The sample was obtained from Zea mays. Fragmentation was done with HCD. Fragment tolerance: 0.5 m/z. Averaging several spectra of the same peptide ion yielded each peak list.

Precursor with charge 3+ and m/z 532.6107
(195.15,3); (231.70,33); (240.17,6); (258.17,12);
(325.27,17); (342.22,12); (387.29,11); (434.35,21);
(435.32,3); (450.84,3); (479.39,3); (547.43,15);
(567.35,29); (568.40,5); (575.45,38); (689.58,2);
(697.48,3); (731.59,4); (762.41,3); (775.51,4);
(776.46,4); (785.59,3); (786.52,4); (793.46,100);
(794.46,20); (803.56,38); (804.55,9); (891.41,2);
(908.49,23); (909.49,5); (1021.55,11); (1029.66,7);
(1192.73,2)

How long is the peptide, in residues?
13 residues.

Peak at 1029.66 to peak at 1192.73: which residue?
That is a gap of 163.07, so it matches tyrosine (Y) (residue mass 163.06).

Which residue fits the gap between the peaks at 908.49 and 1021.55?
The spacing of 113.06 matches leucine or isoleucine (L/I), whose residue mass is 113.08.

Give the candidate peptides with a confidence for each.
RPAHLLDPEYQEK [very high, 99%]

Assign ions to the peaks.
m/z 793.46: y6
m/z 575.45: b5
m/z 803.56: b7
m/z 231.70: b4++
m/z 567.35: y4
m/z 908.49: y7
m/z 434.35: a4
m/z 794.46: y6 iso1
m/z 325.27: b3
m/z 547.43: a5
m/z 258.17: y2-H2O
m/z 387.29: y3-NH3
m/z 1021.55: y8
m/z 804.55: b7 iso1
m/z 1029.66: b9
m/z 909.49: y7 iso1
m/z 568.40: y4 iso1
m/z 776.46: y6-NH3
m/z 786.52: b7-NH3
m/z 450.84: b8++
m/z 785.59: b7-H2O
m/z 891.41: y7-NH3
m/z 1192.73: b10

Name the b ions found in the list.
b3, b4, b5, b7, b8, b9 and b10.

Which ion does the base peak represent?
m/z 793.46 is identified as y6, representing the last 6 residues (PEYQEK), charge 1+.

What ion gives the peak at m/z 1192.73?
Ion b10 is the peak at m/z 1192.73: the first 10 residues (RPAHLLDPEY), charge 1+.